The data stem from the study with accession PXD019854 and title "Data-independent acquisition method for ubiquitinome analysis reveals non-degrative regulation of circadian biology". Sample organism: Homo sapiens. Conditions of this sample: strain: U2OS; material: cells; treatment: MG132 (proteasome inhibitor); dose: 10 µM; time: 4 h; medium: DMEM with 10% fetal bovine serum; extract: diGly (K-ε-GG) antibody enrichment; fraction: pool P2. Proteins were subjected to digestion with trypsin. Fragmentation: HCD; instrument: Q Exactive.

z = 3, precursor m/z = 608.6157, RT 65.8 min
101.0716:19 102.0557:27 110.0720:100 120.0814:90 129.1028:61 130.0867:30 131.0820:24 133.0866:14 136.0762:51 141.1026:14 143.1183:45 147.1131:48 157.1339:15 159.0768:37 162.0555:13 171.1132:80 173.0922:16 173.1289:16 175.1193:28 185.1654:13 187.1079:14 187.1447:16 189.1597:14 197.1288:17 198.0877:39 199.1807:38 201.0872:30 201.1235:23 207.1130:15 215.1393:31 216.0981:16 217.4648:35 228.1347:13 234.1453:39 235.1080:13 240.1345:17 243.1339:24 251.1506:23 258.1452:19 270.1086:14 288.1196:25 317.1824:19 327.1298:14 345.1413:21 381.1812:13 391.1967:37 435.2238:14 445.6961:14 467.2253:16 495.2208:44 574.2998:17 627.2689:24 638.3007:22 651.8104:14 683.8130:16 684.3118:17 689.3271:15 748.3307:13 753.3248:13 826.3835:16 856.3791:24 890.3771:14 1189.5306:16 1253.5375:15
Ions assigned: y1 147.1131; y2 234.1453; y3 381.1812; y5 638.3007; y6 753.3248; y7 890.3771; y7^2+ 445.6961; y10 1253.5375; y10^2+ 627.2689; y11^2+ 683.8130; y12^2+ 748.3307; b2 171.1132; b3 258.1452; y1-H2O 129.1028; y1-NH3 130.0867; y3-CH4SO 317.1824; y5-CH4SO 574.2998; y6-CH4SO 689.3271; y7-CH4SO 826.3835; y10-CH4SO 1189.5306; y11-CH4SO^2+ 651.8104; b3-H2O 240.1345; a2 143.1183; GSA-H2O internal 198.0877; GSA internal 216.0981; SAE-H2O internal 270.1086; SAE internal 288.1196; GSAE internal 345.1413; immonium E 102.0557; immonium H 110.0720; immonium F 120.0814; y11^2+ isotope 684.3118
Possible peptides:
* IGSAELSFEHDAWM(+15.99)SK, 99%
Molecular formula: C80H118N20O27S | Calculated mass: 1822.8196 Da | Mass error: +3.1 ppm | Intensity explained: 57% | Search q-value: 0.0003